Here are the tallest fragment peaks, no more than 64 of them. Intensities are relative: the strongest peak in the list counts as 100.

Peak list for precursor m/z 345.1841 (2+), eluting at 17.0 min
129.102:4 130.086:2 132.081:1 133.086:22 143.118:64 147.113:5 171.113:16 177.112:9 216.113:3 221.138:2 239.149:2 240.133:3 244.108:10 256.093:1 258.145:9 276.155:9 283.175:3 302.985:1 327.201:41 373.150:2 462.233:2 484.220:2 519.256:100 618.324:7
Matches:
#1 AVGWEK	99%
Mods: none
Elemental formula: C32H48N8O9
Theoretical neutral mass: 688.3544 Da
Error: -1.1 ppm
Backbone bonds with an ion: 5 of 5
Source protein: Ubiquitin-like modifier-activating enzyme ATG7 (ATG7, O95352)
Order not shown by the fragments: none
What each peak is:
129.102 4 y1-H2O+
130.086 2 y1-NH3+
132.081 1 none
133.086 22 none
143.118 64 a2+
147.113 5 y1+
171.113 16 b2+
177.112 9 none
216.113 3 int GW-CO
221.138 2 none
239.149 2 none
240.133 3 none
244.108 10 int GW
256.093 1 none
258.145 9 y2-H2O+
276.155 9 y2+
283.175 3 none
302.985 1 none
327.201 41 none
373.150 2 int GWE
462.233 2 y3+
484.220 2 none
519.256 100 y4+
618.324 7 y5+

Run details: Sample origin: Homo sapiens. Enzyme used for proteolysis: trypsin. Peptides were fragmented with HCD.